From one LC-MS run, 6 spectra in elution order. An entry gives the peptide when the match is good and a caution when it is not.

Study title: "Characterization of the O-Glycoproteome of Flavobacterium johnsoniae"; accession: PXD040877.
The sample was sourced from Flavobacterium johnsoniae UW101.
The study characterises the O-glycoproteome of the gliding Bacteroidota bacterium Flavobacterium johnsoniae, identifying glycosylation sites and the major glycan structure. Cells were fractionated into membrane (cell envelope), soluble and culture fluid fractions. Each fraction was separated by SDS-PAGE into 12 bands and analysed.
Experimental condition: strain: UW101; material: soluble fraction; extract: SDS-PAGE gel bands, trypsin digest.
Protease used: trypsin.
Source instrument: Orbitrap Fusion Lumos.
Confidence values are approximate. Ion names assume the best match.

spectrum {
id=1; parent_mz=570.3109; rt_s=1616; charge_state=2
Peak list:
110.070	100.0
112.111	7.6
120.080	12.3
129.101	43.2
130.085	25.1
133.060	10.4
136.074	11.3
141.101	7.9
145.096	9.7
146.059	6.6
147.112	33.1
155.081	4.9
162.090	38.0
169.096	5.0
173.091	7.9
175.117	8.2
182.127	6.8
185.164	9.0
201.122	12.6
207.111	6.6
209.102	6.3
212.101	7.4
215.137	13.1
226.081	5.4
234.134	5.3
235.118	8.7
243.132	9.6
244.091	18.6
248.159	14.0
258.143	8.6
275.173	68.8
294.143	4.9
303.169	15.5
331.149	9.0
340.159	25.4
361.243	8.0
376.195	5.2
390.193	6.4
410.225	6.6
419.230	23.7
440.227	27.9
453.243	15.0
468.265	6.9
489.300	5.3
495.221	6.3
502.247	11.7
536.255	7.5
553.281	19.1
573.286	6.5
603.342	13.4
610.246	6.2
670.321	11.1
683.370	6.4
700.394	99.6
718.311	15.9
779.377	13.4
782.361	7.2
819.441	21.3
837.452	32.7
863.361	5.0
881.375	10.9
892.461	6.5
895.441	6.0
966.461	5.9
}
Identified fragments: immonium H (110.070), y6 (700.394), a2 (275.173), y1-H2O (129.101), y1 (147.112), y7 (837.452), b3 (440.227), int. PNQ (340.159), y1-NH3 (130.085), y7++ (419.230), y7-H2O (819.441), b2 (303.169), int. PNQL (453.243), y2 (248.159), b6 (779.377), y5 (603.342), int. LT (215.137), immonium Y (136.074), int. HP (235.118), y3 (361.243), a1 (112.111), int. PN (212.101), y7-H2O++ (410.225), b7 (892.461), b6++ (390.193), y6-NH3 (683.370), y4 (489.300)
Candidate: [Delta:H(2)C(2)]-IYHPNQLTK
Conf.: very likely
Other possibilities: nothing close

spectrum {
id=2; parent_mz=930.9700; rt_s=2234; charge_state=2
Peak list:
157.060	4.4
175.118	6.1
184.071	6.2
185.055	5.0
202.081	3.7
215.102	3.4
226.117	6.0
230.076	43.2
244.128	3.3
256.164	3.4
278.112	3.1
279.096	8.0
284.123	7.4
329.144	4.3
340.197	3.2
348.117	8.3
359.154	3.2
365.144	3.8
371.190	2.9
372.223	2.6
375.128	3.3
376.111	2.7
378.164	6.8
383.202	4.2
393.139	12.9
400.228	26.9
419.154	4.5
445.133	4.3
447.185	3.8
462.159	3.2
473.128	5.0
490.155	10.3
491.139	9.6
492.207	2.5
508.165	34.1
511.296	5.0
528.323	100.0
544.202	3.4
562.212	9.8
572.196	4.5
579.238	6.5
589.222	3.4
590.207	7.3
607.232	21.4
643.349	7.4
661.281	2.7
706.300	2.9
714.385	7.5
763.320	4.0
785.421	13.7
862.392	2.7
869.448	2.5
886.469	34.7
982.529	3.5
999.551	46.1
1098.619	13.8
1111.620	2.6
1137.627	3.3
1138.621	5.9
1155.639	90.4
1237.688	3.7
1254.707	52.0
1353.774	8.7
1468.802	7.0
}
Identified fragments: y5 (528.323), y12 (1155.639), y13 (1254.707), y10 (999.551), b2 (230.076), y9 (886.469), b4 (508.165), y4 (400.228), b5 (607.232), y11 (1098.619), y8 (785.421), b3 (393.139), b4-H2O (490.155), b4-NH3 (491.139), y14 (1353.774), int. N[Deamidated]Y (279.096), y7 (714.385), y6 (643.349), b5-NH3 (590.207), y15 (1468.802), int. YDV (378.164), a5 (579.238), y1 (175.118), int. PAG (226.117), y12-NH3 (1138.621), y5-NH3 (511.296), y4-NH3 (383.202), b7 (763.320), a3 (365.144), a2 (202.081), y13-NH3 (1237.688), y10-NH3 (982.529), int. VVG (256.164), b5-H2O (589.222), int. DV (215.102), int. DK (244.128), b3-H2O (375.128), y12-H2O (1137.627), int. TAAD (359.154), int. DVVG (371.190), b6 (706.300), b8 (862.392), b3-NH3 (376.111), y9-NH3 (869.448)
Candidate: NN[Deamidated]YDVVGVITAADKPAGR
Conf.: likely
Other possibilities: N[Deamidated]NYDVVGVITAADKPAGR (long shot)

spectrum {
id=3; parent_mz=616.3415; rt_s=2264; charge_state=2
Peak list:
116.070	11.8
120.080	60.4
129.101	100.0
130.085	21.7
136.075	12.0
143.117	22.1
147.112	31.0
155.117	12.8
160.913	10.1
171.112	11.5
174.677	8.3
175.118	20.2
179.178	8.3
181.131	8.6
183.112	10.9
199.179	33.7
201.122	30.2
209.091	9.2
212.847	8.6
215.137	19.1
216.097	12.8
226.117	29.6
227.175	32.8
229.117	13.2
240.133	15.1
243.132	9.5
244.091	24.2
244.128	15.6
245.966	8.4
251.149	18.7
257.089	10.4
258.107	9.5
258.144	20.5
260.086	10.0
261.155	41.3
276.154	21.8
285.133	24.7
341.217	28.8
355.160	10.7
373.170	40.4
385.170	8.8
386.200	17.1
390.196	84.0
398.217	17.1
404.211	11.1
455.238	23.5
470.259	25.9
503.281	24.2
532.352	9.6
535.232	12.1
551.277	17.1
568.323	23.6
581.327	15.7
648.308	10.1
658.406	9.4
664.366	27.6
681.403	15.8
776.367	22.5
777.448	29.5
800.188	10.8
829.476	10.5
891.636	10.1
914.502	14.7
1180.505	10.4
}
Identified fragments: y1-H2O (129.101), immonium F (120.080), y2 (261.155), y1 (147.112), y6 (777.448), y5 (664.366), b5 (568.323), b4 (455.238), a2 (143.117), y1-NH3 (130.085), y4 (551.277), y3-H2O (386.200), int. LFH (398.217), b6 (681.403), y2-NH3 (244.128), y7 (914.502), b2 (171.112), y3 (404.211)
Candidate: GLFHLLFE[Methyl]NK
Conf.: very likely
Other possibilities: nothing close

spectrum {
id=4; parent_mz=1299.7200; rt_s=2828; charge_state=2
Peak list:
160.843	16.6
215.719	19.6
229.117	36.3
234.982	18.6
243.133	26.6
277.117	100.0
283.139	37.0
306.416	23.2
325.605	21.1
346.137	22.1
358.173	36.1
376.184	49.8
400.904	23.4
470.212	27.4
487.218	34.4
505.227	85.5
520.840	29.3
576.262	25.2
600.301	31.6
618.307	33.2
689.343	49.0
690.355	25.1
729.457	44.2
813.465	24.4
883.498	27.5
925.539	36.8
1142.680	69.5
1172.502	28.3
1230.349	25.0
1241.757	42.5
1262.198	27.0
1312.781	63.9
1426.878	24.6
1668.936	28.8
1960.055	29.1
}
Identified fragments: int. FE (277.117), b4 (505.227), y10 (1142.680), y12 (1312.781), b3 (376.184), b6 (689.343), y6 (729.457), y11 (1241.757), b2 (229.117), b3-H2O (358.173), b4-H2O (487.218), b5 (618.307), b5-H2O (600.301), y15 (1668.936), int. EI (243.133)
Candidate: EVFEIALQNEIAVTQAINK[Carbamidomethyl]VIAK
Conf.: long shot
Other possibilities: nothing close

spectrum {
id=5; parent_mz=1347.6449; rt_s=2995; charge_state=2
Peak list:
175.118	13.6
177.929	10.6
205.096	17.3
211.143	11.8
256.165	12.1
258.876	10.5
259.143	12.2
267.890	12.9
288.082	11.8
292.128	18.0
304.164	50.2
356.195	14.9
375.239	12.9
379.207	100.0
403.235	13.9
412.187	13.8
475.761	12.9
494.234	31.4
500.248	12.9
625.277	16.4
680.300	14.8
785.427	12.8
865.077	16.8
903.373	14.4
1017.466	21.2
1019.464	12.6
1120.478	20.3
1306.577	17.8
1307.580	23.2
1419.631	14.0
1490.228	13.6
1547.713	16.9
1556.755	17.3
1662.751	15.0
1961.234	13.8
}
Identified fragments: y3 (379.207), b3 (304.164), y4 (494.234), y11 isotope (1307.580), y9 (1120.478), int. YQ (292.128), y11 (1306.577), b2 (205.096), y13 (1547.713), y5 (625.277), y14 (1662.751), b4 (403.235), y1 (175.118), a4 (375.239), int. GVV (256.165), int. PI (211.143)
Candidate: FGVVYQPIQDQLSVFANYMN[Deamidated]GFR
Conf.: near certain
Other possibilities: nothing close

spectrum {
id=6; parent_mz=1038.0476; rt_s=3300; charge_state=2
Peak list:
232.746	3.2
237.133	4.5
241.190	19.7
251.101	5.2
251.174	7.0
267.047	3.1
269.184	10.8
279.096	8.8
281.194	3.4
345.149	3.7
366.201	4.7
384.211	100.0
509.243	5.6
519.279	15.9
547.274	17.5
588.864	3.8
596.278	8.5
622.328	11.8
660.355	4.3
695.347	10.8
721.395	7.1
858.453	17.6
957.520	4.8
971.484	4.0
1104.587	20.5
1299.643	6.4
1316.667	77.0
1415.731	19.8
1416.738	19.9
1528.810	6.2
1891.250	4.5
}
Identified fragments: b3 (384.211), y11 (1316.667), y9 (1104.587), y12 isotope (1416.738), y12 (1415.731), a2 (241.190), y7 (858.453), b4 (547.274), a4 (519.279), y5 (622.328), int. PDFVHV (695.347), b2 (269.184), int. DY (279.096), int. PDFVH (596.278), y6 (721.395), b2-H2O (251.174), y11-NH3 (1299.643), y13 (1528.810), y4 (509.243), int. DY-CO (251.101), y8 (957.520), b3-H2O (366.201), int. VH (237.133), b5 (660.355)
Candidate: [Acetyl]-LLDYIVPDFVHVLYNGR
Conf.: very likely
Other possibilities: nothing close